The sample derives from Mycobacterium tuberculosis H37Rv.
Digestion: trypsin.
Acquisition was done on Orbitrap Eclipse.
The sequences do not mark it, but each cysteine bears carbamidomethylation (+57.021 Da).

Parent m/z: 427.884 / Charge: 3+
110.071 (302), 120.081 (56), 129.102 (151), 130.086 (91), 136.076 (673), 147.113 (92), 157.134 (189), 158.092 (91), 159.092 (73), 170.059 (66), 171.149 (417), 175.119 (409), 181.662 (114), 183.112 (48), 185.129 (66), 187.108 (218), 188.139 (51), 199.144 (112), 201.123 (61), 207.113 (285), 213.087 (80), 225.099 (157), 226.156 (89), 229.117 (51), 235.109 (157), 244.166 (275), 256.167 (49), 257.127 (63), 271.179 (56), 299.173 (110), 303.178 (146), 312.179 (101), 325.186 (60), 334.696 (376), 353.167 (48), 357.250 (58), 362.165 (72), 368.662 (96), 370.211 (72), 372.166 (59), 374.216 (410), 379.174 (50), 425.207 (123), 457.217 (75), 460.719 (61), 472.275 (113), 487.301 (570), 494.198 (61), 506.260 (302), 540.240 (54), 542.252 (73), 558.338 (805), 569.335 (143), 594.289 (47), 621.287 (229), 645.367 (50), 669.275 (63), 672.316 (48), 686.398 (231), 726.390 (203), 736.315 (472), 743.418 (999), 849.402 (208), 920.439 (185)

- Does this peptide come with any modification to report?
  Negative.

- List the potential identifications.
  VVYAIDDGHHR (secure)

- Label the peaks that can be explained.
  y1 +R 175.119
y2 +H 312.179
y4 +GH 506.260
y5 +D 621.287
y6 +D 736.315
y6(2+) 368.662
y7 +I 849.402
y7(2+) 425.207
y8 +A 920.439
y8(2+) 460.719
y9(2+) +Y 542.252
b2 +VV 199.144
y1-NH3 158.092
a2 171.149
imm. H 110.071
imm. Y 136.076

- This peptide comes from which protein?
  Toxin RelE (relE, O50461), residues 66 to 76.

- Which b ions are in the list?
  b2.

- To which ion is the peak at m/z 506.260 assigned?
  Identity of m/z 506.260: y4 - the last 4 residues (GHHR), charge 1+.

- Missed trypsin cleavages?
  None were missed.